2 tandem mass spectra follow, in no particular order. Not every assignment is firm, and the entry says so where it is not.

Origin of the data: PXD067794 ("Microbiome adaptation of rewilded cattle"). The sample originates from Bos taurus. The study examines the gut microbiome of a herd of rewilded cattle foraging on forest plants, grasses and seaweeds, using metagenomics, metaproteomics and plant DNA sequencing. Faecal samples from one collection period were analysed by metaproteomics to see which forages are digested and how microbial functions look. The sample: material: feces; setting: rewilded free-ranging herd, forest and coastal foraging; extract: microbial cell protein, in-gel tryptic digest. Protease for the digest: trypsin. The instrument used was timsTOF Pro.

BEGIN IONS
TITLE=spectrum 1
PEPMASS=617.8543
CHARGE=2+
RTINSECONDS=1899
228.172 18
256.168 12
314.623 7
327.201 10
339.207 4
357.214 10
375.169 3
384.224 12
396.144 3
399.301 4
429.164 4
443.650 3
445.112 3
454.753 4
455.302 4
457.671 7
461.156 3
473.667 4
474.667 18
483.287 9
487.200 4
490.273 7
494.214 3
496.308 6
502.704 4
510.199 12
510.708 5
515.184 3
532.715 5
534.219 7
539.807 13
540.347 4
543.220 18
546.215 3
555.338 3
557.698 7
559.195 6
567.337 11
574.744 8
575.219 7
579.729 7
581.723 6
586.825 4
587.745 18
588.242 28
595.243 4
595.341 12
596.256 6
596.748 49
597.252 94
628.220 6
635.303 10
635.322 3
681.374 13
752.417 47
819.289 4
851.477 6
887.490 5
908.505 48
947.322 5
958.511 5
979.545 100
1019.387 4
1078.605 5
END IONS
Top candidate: (cam)-VVAGVANALAHR 75%
Fragment annotation: a2 = 228.172 | b2 = 256.168 | b3 = 327.201 | b4 = 384.224 | y9++ = 454.753 | b5 = 483.287 | y10++ = 490.273 | y4 = 496.308 | y11++ = 539.807 | y5 = 567.337 | y6 = 681.374 | y7 = 752.417 | y8 = 851.477 | y9 = 908.505 | y10 = 979.545 | y11 = 1078.605

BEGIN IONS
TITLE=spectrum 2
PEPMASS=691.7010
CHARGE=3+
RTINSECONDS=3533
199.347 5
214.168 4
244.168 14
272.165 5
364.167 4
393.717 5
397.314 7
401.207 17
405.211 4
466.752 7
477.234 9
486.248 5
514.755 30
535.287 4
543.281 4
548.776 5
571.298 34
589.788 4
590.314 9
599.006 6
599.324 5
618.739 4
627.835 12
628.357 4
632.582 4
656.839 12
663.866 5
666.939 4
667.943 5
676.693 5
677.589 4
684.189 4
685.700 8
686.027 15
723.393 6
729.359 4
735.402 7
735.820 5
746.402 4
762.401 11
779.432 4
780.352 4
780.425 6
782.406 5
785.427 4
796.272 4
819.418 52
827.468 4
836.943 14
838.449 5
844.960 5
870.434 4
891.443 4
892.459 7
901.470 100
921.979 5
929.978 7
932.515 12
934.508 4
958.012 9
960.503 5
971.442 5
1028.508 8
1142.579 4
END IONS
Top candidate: (cam)-TIEDLRDQILGATIENSK 80%
Fragment annotation: a2 = 244.168 | b2 = 272.165 | b3 = 401.207 | y9++ = 466.752 | y4 = 477.234 | b8++ = 514.755 | b9++ = 571.298 | y5 = 590.314 | b10++ = 627.835 | precursor-H2O+++ = 685.700 | precursor-NH3+++ = 686.027 | y7 = 762.401 | y14++ = 779.432 | b6 = 785.427 | y8 = 819.418 | y15++ = 836.943 | y16-H2O++ = 892.459 | y16++ = 901.470 | y9 = 932.515 | y17++ = 958.012 | b8 = 1028.508